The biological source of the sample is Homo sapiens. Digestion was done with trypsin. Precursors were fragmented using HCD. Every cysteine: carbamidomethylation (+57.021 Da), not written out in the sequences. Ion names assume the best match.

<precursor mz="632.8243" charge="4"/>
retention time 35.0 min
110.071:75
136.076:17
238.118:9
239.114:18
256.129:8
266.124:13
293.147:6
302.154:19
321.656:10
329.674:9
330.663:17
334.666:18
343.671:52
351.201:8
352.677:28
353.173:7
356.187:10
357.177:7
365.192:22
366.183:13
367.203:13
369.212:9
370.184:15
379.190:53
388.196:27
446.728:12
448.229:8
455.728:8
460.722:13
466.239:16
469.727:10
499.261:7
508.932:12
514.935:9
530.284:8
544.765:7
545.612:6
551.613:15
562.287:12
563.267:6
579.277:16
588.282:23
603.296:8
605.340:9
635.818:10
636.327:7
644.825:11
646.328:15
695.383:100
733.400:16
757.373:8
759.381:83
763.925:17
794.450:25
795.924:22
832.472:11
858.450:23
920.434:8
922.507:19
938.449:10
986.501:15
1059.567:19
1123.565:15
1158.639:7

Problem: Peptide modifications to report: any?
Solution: Yes. What should be reported: oxidation on M20.

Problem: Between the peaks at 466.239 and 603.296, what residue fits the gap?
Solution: The interval measures 137.057 and matches histidine (H), residue mass 137.059.

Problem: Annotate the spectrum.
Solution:
m/z 759.381: y7
m/z 858.450: y8
m/z 986.501: y9
m/z 1123.565: y10
m/z 562.287: y10 2+
m/z 795.924: y15 2+
m/z 239.114: b2
m/z 466.239: b4
m/z 603.296: b5
m/z 302.154: b5 2+
m/z 352.677: b6 2+
m/z 388.196: b7 2+
m/z 938.449: b8
m/z 469.727: b8 2+
m/z 514.935: b14 3+
m/z 499.261: y5-CH4SO
m/z 695.383: y7-CH4SO
m/z 794.450: y8-CH4SO
m/z 922.507: y9-CH4SO
m/z 1059.567: y10-CH4SO
m/z 530.284: y10-CH4SO 2+
m/z 1158.639: y11-CH4SO
m/z 763.925: y15-CH4SO 2+
m/z 448.229: b4-H2O
m/z 293.147: b5-H2O 2+
m/z 343.671: b6-H2O 2+
m/z 757.373: b7-H2O
m/z 379.190: b7-H2O 2+
m/z 920.434: b8-H2O
m/z 460.722: b8-H2O 2+
m/z 544.765: b10-H2O 2+
m/z 588.282: b11-H2O 2+
m/z 644.825: b12-H2O 2+
m/z 238.118: int. PAS-H2O
m/z 256.129: int. PAS
m/z 266.124: int. QH
m/z 365.192: int. VQH
m/z 369.212: int. PASI
m/z 605.340: int. PASIVH
m/z 110.071: Imm-H
m/z 136.076: Imm-Y

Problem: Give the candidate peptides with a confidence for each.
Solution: HTVQHTAYPASIVHQVPVSM[Oxidation]GPR
Estimated probability: 0.99

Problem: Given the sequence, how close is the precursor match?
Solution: The error is -2.9 ppm relative to the theoretical m/z of 632.8261.

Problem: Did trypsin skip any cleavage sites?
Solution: No missed cleavages.

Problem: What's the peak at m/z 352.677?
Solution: m/z 352.677 is labelled b6 2+, which refers to the first 6 residues (HTVQHT), charge 2+.